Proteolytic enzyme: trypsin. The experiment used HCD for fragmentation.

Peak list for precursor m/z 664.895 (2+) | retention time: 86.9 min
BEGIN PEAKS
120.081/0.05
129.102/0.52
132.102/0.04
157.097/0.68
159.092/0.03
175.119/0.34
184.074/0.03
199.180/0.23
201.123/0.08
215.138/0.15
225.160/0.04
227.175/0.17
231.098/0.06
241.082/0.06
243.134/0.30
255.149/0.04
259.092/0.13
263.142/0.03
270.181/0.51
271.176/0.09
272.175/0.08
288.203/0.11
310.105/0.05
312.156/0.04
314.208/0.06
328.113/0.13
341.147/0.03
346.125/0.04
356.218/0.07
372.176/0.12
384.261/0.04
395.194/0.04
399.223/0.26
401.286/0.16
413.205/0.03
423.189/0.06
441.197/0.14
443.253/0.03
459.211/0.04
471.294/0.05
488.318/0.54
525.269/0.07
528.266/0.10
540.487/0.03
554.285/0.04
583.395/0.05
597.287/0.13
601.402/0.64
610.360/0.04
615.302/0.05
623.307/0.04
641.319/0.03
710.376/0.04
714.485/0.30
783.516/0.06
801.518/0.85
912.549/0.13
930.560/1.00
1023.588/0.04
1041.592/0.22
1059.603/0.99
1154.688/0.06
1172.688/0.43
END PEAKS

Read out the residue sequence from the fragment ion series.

From precursor m/z 664.895 and charge 2+, the neutral mass comes to 1327.775 Da.

y series, C-terminal end first, starting from the mass of water plus a proton (19.018):
y1 175.119: +156.101 = R
y2 288.203: +113.084 = L/I
y3 401.286: +113.083 = L/I
y4 488.318: +87.032 = S
y5 601.402: +113.084 = L/I
y6 714.485: +113.083 = L/I
y7 801.518: +87.033 = S
y8 930.560: +129.042 = E
y9 1059.603: +129.043 = E
y10 1172.688: +113.085 = L/I
Step from the last y ion to MH+: 156.09 = possibly R, or G + V (order not shown)

Beginning at a proton (1.007), read the b ions from the N-terminus:
b 157.097: +156.090 = possibly R, or G + V (order not shown)
b 270.181: +113.084 = L/I
b 399.223: +129.042 = E
b 528.266: +129.043 = E
b 615.302: +87.036 = S

Together the steps give [156.090 Da]LEESLLSLLR, with each open stretch written as its mass. L stands for leucine or isoleucine, which have the same mass.

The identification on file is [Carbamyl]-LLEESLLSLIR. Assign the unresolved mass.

[Carbamyl]-L accounts for the 156.090 gap (calc. 156.090).
Whole peptide: calculated 1327.771 Da, measured 1327.775.

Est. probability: 99%
Explained peaks:
  129.102 a1
  157.097 b1
  175.119 y1
  199.180 int(LL-CO)
  201.123 int(SL)
  215.138 int(LE-CO)
  227.175 int(LL)
  231.098 int(EE-CO)
  241.082 int(EE-H2O)
  243.134 int(LE)
  259.092 int(EE)
  270.181 b2
  271.176 y2-NH3
  288.203 y2
  314.208 int(SLL)
  328.113 int(EES-H2O)
  346.125 int(EES)
  372.176 int(LEE)
  384.261 y3-NH3
  399.223 b3
  401.286 y3
  443.253 int(ESLL)
  459.211 int(LEES)
  471.294 y4-NH3
  488.318 y4
  528.266 b4
  583.395 y5-H2O
  597.287 b5-H2O
  601.402 y5
  615.302 b5
  710.376 b6-H2O
  714.485 y6
  801.518 y7
  912.549 y8-H2O
  930.560 y8
  1059.603 y9
  1172.688 y10